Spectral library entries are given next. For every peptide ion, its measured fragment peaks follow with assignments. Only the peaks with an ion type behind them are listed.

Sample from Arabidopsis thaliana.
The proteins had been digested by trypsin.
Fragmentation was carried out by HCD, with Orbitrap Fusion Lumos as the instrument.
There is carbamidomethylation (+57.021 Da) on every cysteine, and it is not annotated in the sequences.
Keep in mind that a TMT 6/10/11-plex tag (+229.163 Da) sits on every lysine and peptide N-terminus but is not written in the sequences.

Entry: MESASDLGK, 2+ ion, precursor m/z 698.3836
pic 230.171 / 93 "cleaved tag"
pic 333.217 / 18 "a1"
pic 361.212 / 33 "b1"
pic 376.277 / 19 "y1"
pic 433.298 / 31 "y2"
pic 462.259 / 13 "a2"
pic 490.254 / 40 "b2"
pic 546.383 / 72 "y3"
pic 549.289 / 5 "a3"
pic 577.287 / 25 "b3"
pic 620.327 / 8 "a4"
pic 630.314 / 2 "b4-H2O"
pic 648.324 / 19 "b4"
pic 661.410 / 13 "y4"
pic 689.378 / 28 "parent-H2O++"
pic 735.356 / 10 "b5"
pic 748.441 / 21 "y5"
pic 819.479 / 21 "y6"
pic 832.370 / 5 "b6-H2O"
pic 850.382 / 100 "b6"
pic 906.511 / 32 "y7"
pic 935.472 / 3 "a7"
pic 963.465 / 22 "b7"
pic 1017.544 / 4 "y8-H2O"
pic 1020.490 / 12 "b8"
pic 1035.553 / 30 "y8"
P(correct): 99%

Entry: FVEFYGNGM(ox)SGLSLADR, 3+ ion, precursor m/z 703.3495
pic 120.081 / 29 "immonium F"
pic 136.076 / 71 "immonium Y"
pic 175.119 / 28 "y1"
pic 230.171 / 17 "cleaved tag"
pic 361.184 / 14 "y3"
pic 377.239 / 16 "b1"
pic 400.717 / 7 "y8-H2O++"
pic 448.314 / 6 "a2"
pic 474.269 / 18 "y4"
pic 476.308 / 22 "b2"
pic 483.239 / 15 "y9++"
pic 561.301 / 58 "y5"
pic 577.358 / 7 "a3"
pic 605.351 / 100 "b3"
pic 674.385 / 12 "y6"
pic 724.426 / 15 "a4"
pic 731.406 / 22 "y7"
pic 752.420 / 94 "b4"
pic 800.429 / 36 "y8-H2O"
pic 818.438 / 6 "y8"
pic 887.489 / 7 "a5"
pic 901.478 / 5 "y9-CH4SO"
pic 915.484 / 26 "b5"
pic 958.498 / 27 "y10-CH4SO"
pic 965.471 / 23 "y9"
pic 972.505 / 22 "b6"
P(correct): 99%